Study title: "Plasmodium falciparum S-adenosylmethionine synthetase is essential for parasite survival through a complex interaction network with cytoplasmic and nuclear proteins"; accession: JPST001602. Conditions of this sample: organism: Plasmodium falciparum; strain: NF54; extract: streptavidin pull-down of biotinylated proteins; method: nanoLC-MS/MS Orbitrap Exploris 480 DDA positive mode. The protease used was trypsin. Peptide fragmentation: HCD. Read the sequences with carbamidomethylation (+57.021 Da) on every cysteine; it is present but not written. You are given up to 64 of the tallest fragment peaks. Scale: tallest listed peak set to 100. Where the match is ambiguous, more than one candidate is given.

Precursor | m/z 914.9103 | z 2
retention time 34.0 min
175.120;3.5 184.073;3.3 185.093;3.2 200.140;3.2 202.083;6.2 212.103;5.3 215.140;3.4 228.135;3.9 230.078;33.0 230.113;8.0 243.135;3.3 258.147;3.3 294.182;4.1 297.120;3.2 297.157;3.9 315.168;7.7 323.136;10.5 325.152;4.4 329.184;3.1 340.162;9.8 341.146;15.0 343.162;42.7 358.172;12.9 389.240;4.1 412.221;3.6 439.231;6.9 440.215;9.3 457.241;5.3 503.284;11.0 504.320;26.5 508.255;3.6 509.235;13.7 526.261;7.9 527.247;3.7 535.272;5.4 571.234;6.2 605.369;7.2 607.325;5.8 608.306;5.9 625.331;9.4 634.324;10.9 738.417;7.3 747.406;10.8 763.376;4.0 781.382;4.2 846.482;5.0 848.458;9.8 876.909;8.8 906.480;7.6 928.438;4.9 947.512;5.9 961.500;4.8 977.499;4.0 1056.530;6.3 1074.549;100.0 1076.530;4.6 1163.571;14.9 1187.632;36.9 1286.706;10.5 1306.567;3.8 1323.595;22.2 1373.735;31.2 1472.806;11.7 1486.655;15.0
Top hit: NDLYCSDDVLMNLEK
Match confidence: high, 99%
Calculated monoisotopic mass: 1827.8019 Da | Error: +2.3 ppm | Intensity explained: 30% | Bond coverage: 11 of 14 | Order not shown by the fragments: N1-D2, L13-K15
Assigned peaks: a2+ 202.08, b2+ 230.08, y2-H2O+ 258.15, a3+ 315.17, b3-H2O+ 325.15, b3+ 343.16, y3+ 389.24, y4+ 503.28, y5+ 634.32, y6+ 747.41, y7+ 846.48, y8+ 961.50, y9+ 1076.53, y10+ 1163.57, y11-NH3+ 1306.57, y11+ 1323.60, y12+ 1486.66